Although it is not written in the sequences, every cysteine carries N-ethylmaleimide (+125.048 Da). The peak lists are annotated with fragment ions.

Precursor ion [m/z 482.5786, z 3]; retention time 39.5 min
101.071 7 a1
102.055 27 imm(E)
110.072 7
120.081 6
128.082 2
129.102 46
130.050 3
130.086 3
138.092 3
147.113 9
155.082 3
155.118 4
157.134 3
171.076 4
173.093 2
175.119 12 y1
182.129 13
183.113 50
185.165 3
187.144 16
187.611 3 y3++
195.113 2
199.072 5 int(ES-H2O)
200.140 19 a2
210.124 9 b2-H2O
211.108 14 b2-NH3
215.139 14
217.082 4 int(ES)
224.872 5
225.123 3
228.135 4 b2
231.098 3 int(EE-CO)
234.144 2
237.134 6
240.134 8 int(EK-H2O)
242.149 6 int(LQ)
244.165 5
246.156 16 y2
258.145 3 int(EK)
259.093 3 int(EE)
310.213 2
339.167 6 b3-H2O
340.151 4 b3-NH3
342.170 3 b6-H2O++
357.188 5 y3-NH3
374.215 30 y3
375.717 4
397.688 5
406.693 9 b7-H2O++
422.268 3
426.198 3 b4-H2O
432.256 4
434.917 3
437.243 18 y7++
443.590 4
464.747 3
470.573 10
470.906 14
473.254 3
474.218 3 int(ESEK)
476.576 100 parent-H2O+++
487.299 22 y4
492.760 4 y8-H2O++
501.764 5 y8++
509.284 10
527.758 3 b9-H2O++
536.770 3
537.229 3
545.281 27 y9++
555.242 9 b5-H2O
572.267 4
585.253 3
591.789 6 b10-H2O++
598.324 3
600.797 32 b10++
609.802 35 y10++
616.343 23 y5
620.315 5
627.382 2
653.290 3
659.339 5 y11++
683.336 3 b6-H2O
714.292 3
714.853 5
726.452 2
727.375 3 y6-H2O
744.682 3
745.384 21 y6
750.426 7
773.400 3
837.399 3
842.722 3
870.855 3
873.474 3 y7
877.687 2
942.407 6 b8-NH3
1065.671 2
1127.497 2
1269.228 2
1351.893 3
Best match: QVESEKEELQAR
Reliability: 0.99
Next best: nothing close
PTMs: none | Error: -1.3 ppm | Intensity explained: 60% | Protein: Golgin-245 (Golgin245, Q9W1R3) | Species: Drosophila melanogaster | Order not shown by the fragments: none

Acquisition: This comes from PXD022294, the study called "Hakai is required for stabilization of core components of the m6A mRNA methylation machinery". Sample: Drosophila melanogaster. The sample: strain: S2R+; material: cells; genotype: control knockdown (lacZ dsRNA). Protease: trypsin. MS/MS on Q Exactive Plus, fragmentation by HCD.